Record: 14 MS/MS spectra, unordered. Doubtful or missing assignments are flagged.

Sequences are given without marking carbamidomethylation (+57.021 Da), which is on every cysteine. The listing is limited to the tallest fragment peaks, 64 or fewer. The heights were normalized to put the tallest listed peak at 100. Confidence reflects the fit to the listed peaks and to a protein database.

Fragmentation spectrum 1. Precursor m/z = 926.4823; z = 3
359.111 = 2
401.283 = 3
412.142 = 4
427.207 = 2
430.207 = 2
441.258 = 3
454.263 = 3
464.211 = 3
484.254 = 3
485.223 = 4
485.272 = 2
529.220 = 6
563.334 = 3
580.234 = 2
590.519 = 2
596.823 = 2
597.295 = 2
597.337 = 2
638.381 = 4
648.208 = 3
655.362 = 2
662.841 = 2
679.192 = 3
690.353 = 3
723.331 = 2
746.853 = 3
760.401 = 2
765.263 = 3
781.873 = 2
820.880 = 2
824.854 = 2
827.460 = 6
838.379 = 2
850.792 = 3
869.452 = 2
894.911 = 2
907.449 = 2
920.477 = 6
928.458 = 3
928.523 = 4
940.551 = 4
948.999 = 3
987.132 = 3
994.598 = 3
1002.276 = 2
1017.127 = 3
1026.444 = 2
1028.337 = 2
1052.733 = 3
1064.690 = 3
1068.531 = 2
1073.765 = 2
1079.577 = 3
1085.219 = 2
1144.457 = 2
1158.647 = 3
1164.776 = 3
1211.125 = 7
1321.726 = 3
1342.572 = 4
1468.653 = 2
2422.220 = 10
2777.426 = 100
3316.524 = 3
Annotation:
- b8++, 441.258
- b4, 454.263
- y5, 563.334
- y10++, 596.823
- y7, 838.379
- precursor-H2O+++, 920.477
- b9, 994.598
- y9, 1079.577
- y21++, 1211.125
- precursor, 2777.426
Best hit: DLKPSNLLLNTTCDLKICDFGLAR
Match confidence: 45%
Close rivals: DLKPSNLLINTTCDLKICDFGLAR 45%

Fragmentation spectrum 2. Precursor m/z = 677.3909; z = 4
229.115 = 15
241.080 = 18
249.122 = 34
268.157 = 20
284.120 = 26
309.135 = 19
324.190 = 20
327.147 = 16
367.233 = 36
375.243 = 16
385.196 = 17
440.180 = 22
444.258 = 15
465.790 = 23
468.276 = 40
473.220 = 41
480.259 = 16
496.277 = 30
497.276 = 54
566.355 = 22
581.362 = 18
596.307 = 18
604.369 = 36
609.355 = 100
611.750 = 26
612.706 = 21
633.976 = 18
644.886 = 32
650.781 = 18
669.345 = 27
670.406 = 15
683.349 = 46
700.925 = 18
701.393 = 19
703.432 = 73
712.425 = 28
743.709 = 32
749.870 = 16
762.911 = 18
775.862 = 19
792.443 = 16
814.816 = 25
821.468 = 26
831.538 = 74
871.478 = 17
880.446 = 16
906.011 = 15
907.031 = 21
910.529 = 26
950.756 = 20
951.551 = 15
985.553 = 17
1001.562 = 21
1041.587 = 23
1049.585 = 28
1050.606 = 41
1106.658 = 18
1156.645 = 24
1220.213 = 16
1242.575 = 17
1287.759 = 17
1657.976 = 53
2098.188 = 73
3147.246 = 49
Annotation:
- b4, 367.233
- b5, 496.277
- a6, 581.362
- y6, 604.369
- b6, 609.355
- b13-H2O++, 701.393
- y7, 703.432
- y8, 831.538
- b10, 1049.585
- y22++, 1220.213
- y12, 1287.759
- y15, 1657.976
- y19, 2098.188
Best hit: PGIVELPTLEELKVEEVKVSSAVLK
Match confidence: 90%
Modified residues: none; Monoisotopic mass: 2705.5466 Da; Bonds covered: 9 of 24; Residues whose order the peaks leave open: P1-I3, P7-E10, E11-K13, V14-V17, S20-K25

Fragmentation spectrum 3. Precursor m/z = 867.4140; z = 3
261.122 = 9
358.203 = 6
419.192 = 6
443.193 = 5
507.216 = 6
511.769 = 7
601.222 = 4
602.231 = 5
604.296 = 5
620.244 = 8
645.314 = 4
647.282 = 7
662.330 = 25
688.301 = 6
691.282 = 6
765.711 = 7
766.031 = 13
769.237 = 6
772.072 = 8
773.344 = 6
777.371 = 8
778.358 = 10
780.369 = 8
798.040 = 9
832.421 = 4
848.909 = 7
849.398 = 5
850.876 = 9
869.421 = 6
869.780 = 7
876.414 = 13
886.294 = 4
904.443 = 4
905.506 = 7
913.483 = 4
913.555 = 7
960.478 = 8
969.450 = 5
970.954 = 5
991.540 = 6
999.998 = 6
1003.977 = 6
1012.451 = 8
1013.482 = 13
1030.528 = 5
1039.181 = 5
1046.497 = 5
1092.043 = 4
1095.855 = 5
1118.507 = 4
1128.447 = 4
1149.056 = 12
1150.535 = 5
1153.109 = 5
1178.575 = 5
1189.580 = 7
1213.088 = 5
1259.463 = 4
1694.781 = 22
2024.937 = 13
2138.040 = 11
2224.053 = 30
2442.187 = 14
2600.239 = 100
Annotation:
- y5, 662.330
- y7, 876.414
- y14++, 904.443
- y16-NH3++, 1003.977
- y8, 1013.482
- y20-NH3++, 1213.088
- y13, 1694.781
- y18, 2224.053
- y20, 2442.187
- precursor, 2600.239
Best hit: GTFASLSELHCDRLHVDPENFR
Match confidence: 90%
Modified residues: only the fixed ones; Monoisotopic mass: 2599.2238 Da; Bonds covered: 7 of 21; Residues whose order the peaks leave open: G1-T2, F3-A4, S5-E8, H10-L14, V16-D17, P18-R22

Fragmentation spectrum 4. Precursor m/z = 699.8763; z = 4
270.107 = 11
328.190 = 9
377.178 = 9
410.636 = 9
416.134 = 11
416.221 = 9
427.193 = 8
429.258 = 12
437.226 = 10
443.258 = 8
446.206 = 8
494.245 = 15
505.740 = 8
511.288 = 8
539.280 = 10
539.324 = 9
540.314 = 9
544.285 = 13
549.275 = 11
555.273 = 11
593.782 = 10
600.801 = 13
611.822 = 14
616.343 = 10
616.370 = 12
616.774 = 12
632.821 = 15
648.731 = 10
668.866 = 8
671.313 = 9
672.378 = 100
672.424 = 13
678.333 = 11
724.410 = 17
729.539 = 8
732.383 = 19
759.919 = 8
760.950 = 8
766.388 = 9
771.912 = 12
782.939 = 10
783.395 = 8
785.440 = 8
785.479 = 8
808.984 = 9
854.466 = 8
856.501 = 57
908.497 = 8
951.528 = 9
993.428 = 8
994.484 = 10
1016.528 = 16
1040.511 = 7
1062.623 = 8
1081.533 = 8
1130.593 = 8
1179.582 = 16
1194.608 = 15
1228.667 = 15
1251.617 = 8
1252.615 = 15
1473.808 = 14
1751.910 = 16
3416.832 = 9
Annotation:
- y6, 672.378
- b12++, 724.410
- y8, 856.501
- y9, 1016.528
- y10, 1179.582
- y21++, 1228.667
Best hit: LLNYCKSKDIVLVAYCALGSQRPK
Match confidence: 90%
Modified residues: only the fixed ones; Monoisotopic mass: 2795.4826 Da; Bonds covered: 6 of 23; Residues whose order the peaks leave open: L1-N3, Y4-L12, V13-A14, A17-L18, G19-K24

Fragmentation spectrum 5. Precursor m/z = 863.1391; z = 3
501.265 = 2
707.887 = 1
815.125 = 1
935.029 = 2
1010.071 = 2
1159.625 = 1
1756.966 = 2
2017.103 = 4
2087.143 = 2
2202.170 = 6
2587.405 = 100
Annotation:
- b5, 501.265
- b13++, 707.887
- y21+++, 815.125
- y16++, 935.029
- y18, 2087.143
- y19, 2202.170
- precursor, 2587.405
Best hit: SGKLDAFLVLEQLRCNGVLEGIR
Match confidence: 60%

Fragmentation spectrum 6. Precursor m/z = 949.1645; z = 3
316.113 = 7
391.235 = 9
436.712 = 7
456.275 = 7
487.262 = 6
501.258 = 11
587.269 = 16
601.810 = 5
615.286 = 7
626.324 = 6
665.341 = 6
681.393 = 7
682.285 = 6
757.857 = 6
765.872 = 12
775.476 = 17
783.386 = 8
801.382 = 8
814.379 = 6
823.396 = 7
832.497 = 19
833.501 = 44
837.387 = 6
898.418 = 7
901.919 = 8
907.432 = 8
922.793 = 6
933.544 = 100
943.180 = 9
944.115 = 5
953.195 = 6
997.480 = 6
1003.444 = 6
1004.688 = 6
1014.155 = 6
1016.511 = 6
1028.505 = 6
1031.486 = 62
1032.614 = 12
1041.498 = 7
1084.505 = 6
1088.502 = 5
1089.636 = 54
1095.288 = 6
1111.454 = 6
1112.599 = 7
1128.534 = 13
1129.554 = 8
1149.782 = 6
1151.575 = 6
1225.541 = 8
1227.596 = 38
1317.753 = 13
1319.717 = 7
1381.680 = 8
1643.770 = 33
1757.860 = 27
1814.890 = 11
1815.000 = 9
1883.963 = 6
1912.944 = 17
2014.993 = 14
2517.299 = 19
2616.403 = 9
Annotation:
- int AED, 316.113
- y3, 391.235
- y7, 775.476
- y8, 832.497
- b18-H2O++, 898.418
- b18++, 907.432
- y9, 933.544
- b10, 1031.486
- y10, 1032.614
- y11, 1089.636
- b11, 1128.534
- b12, 1227.596
- y13, 1317.753
- b14-H2O, 1381.680
- b16, 1643.770
- y18, 1815.000
- b19, 1912.944
Best hit: MVVASDKDGQPVTAEDLGVTGALTVLMK
Match confidence: 90%
Modified residues: none; Monoisotopic mass: 2844.4613 Da; Bonds covered: 11 of 27; Residues whose order the peaks leave open: M1-Q10, T13-E15, A22-V25, L26-K28

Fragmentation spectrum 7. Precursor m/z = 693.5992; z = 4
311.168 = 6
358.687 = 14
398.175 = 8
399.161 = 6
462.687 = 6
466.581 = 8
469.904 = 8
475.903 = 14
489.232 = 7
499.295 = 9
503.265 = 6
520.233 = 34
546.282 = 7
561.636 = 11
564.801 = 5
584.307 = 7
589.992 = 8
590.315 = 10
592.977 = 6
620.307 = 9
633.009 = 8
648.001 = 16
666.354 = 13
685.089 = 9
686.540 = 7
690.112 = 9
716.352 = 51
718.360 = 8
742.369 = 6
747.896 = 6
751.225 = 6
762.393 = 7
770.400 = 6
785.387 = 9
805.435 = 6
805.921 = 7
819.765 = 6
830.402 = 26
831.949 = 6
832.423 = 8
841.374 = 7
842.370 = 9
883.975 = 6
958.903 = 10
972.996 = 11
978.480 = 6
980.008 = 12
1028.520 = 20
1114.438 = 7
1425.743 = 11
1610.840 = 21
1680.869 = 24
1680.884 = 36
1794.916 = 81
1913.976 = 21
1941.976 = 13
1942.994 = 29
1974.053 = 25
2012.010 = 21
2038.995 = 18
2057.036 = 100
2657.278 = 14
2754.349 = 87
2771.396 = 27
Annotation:
- int NPV, 311.168
- y6++, 358.687
- b12+++, 475.903
- y8++, 489.232
- y4, 520.233
- b17+++, 648.001
- y6, 716.352
- b19+++, 718.360
- b14++, 805.435
- y7, 830.402
- b15-H2O++, 831.949
- b15-NH3++, 832.423
- b18++, 1028.520
- b12, 1425.743
- b15, 1680.884
- b16, 1794.916
- b17, 1941.976
- b17 M+1, 1942.994
- b18-NH3, 2038.995
Best hit: RAVVMISCNRHTLAANFNPVSEER
Match confidence: 90%
Modified residues: only the fixed ones; Monoisotopic mass: 2770.3755 Da; Bonds covered: 8 of 23; Residues whose order the peaks leave open: R1-T12, L13-A14, S21-R24

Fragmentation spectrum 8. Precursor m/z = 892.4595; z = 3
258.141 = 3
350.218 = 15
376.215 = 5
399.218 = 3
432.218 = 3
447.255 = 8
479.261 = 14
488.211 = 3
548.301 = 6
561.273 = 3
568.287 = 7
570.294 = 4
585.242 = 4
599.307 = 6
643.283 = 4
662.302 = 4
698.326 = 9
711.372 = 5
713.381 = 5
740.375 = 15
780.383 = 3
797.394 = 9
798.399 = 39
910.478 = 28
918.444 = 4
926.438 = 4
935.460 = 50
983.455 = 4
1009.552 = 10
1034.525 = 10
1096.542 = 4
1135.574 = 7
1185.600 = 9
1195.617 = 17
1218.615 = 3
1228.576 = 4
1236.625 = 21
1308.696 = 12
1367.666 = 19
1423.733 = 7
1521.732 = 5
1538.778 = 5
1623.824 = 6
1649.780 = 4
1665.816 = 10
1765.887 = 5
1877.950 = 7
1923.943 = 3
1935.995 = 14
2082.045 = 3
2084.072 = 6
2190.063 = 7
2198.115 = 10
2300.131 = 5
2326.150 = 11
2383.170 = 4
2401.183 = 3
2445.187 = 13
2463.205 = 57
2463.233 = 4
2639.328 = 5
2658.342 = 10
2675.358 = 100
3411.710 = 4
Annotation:
- y2-NH3, 258.141
- b3, 350.218
- y3, 376.215
- y4, 447.255
- b4, 479.261
- y5, 548.301
- y10++, 568.287
- y6, 711.372
- b6, 740.375
- b7-NH3, 780.383
- b7, 797.394
- y7, 798.399
- b8, 910.478
- y8-NH3, 918.444
- y8, 935.460
- b9, 1009.552
- y9, 1034.525
- y10, 1135.574
- b11, 1195.617
- y11-H2O, 1218.615
- y11, 1236.625
- b12, 1308.696
- y12, 1367.666
- b15-H2O, 1623.824
- y15-NH3, 1649.780
- y16, 1765.887
- b17, 1877.950
- y18, 1935.995
- b21, 2300.131
- y21, 2326.150
- b22-H2O, 2383.170
- b22, 2401.183
- y22-H2O, 2445.187
- y22, 2463.205
- precursor, 2675.358
Best hit: VIHENFGIVEGLMTTVHSYTATQK
Match confidence: 99%
Modified residues: none; Monoisotopic mass: 2674.3425 Da; Bonds covered: 19 of 23; Residues whose order the peaks leave open: V1-I2, N5-F6, E10-G11, Q23-K24

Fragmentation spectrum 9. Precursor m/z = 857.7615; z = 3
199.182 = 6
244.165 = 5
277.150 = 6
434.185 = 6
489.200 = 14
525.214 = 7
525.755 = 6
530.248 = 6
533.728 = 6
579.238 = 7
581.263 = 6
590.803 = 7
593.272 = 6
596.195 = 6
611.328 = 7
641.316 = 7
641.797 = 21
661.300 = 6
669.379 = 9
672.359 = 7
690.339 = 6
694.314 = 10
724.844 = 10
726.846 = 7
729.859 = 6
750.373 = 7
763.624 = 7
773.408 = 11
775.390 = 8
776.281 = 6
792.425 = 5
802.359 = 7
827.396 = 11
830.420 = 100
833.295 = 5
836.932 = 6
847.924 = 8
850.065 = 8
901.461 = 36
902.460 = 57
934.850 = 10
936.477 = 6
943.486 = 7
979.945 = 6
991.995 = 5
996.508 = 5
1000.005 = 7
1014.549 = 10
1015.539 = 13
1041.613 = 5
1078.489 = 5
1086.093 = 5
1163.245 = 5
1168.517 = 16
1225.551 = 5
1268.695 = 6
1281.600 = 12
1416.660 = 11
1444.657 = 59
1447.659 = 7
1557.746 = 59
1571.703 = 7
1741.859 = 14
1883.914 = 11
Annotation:
- y2, 244.165
- b5-NH3, 596.195
- int PKVCAL, 669.379
- y6, 672.359
- y7, 773.408
- b14-NH3++, 827.396
- y8, 830.420
- y9, 901.461
- b18++, 1000.005
- y10, 1014.549
- b10, 1168.517
- b11, 1281.600
- a12, 1416.660
- b12, 1444.657
- b13, 1557.746
- b15, 1741.859
Best hit: GYYDNPKVCALYILAGTVDDVPK
Match confidence: 90%
Modified residues: only the fixed ones; Monoisotopic mass: 2570.2727 Da; Bonds covered: 10 of 22; Residues whose order the peaks leave open: G1-A10, D19-V21, P22-K23

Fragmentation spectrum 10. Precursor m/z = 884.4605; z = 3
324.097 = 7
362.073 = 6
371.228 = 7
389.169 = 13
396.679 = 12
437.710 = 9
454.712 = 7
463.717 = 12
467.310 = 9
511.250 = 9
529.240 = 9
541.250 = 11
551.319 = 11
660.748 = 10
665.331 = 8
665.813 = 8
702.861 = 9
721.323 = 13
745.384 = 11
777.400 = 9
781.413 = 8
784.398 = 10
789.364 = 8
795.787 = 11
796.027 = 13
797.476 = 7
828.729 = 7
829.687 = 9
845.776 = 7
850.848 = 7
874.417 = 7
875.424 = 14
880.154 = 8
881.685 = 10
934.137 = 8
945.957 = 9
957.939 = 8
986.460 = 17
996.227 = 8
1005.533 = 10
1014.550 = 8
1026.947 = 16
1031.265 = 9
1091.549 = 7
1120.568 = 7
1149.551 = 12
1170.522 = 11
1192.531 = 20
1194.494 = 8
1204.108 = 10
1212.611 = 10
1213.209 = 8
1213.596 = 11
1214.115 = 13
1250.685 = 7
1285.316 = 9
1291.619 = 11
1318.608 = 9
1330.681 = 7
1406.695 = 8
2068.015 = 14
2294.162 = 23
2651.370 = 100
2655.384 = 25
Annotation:
- y6, 745.384
- b7, 797.476
- y8, 1005.533
- y18++, 1091.549
- b9, 1120.568
- y20-NH3++, 1204.108
- y20++, 1212.611
- precursor, 2651.370
Best hit: VKELLVDCYKPTEAFINDLLDR
Match confidence: 90%
Modified residues: only the fixed ones; Monoisotopic mass: 2650.3676 Da; Bonds covered: 6 of 21; Residues whose order the peaks leave open: V1-K2, E3-L4, L5-D7, C8-Y9, K10-A14, F15-I16, N17-R22

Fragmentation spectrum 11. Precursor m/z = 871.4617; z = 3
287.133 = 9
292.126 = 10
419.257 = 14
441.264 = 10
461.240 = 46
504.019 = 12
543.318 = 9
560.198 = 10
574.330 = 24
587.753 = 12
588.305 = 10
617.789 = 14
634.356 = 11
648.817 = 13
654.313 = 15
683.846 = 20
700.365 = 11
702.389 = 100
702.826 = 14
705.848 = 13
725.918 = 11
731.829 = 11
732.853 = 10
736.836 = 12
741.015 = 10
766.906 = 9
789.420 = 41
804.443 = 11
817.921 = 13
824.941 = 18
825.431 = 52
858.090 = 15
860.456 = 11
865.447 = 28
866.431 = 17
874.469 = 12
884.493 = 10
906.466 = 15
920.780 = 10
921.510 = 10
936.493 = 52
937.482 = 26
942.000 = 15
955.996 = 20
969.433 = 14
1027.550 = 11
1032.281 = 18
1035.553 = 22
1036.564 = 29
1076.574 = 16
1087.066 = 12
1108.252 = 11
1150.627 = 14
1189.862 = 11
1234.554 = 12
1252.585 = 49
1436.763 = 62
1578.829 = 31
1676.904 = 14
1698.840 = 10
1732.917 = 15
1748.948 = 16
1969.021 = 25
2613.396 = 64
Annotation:
- int GTQ, 287.133
- y4, 461.240
- y5, 574.330
- b10-H2O++, 617.789
- y7, 702.389
- b13++, 789.420
- y8, 865.447
- b15++, 874.469
- y9, 936.493
- b16++, 955.996
- y10, 1035.553
- y10 M+1, 1036.564
- b19++, 1076.574
- b10-H2O, 1234.554
- b10, 1252.585
- b14, 1676.904
Best hit: KLLDYCESKDIVLVAYGALGTQR
Match confidence: 90%
Modified residues: only the fixed ones; Monoisotopic mass: 2611.3680 Da; Bonds covered: 7 of 22; Residues whose order the peaks leave open: K1-D10, I11-L13, G17-A18, G20-R23

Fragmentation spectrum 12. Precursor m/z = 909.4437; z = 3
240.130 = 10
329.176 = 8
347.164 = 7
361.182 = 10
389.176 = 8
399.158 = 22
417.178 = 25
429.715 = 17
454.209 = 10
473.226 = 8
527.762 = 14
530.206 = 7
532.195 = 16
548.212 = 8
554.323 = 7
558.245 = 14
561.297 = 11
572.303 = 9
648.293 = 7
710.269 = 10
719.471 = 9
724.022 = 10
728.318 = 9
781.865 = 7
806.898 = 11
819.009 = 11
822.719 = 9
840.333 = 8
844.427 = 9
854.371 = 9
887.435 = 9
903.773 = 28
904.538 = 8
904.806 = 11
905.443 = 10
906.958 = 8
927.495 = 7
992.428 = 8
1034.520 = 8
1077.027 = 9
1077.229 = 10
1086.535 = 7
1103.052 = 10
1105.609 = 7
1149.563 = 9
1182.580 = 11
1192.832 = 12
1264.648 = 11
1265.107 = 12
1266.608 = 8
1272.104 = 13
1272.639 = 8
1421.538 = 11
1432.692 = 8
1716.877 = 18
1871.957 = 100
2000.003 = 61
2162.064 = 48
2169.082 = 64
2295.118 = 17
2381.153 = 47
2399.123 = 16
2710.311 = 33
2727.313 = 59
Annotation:
- b4, 329.176
- b6, 558.245
- y4, 561.297
- y13++, 806.898
- precursor-NH3+++, 903.773
- y15++, 906.958
- y18, 2169.082
Best hit: ALGSNDPMQSILSSLEQQHEEEKR
Match confidence: 60%

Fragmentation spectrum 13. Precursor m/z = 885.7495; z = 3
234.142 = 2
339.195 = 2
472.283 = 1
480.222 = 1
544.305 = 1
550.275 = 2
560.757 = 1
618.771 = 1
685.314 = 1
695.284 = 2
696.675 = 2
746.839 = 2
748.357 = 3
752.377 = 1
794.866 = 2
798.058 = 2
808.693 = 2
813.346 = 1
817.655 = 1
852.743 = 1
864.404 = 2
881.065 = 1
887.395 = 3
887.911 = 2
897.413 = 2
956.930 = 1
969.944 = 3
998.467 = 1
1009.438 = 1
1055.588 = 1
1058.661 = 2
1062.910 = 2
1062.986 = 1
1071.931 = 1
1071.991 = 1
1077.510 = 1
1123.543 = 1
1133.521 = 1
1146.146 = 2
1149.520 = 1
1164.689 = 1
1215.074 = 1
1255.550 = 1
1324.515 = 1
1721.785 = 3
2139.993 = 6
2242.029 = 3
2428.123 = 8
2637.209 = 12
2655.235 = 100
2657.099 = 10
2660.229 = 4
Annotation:
- y2, 234.142
- b13++, 746.839
- b14-NH3++, 794.866
- y8, 864.404
- b16-H2O++, 887.395
- b16-NH3++, 887.911
- b17++, 969.944
- y20, 2242.029
- precursor, 2655.235
Best hit: LDGQTPHEEREEAIDAFNAPNSSK
Match confidence: 60%

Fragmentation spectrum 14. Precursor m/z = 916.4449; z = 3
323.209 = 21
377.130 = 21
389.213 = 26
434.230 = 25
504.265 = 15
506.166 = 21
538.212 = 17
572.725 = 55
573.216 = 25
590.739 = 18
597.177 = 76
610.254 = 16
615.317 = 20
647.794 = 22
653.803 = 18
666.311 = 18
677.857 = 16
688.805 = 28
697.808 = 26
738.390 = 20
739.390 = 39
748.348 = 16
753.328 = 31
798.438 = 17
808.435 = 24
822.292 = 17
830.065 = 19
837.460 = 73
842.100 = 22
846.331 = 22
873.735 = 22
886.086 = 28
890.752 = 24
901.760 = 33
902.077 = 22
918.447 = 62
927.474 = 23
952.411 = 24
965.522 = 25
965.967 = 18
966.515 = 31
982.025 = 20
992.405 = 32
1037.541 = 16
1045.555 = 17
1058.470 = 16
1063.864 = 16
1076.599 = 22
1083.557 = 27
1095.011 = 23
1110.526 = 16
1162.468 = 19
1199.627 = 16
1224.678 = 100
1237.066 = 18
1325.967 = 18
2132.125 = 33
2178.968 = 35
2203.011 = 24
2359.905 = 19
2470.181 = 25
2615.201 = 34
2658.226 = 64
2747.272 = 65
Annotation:
- b4, 597.177
- b7, 822.292
- b9, 992.405
- b11-H2O, 1162.468
- y13, 1224.678
- b24-H2O, 2470.181
Best hit: FCCEPAGGLTSLTEPPKGPGFGVQAGL
Match confidence: 60%

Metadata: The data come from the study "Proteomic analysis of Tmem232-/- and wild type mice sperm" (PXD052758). The biological source of the sample is Mus musculus. The protease here was trypsin. Source instrument: timsTOF Pro. Charge deconvolution was applied to those fragments whose charge was readable.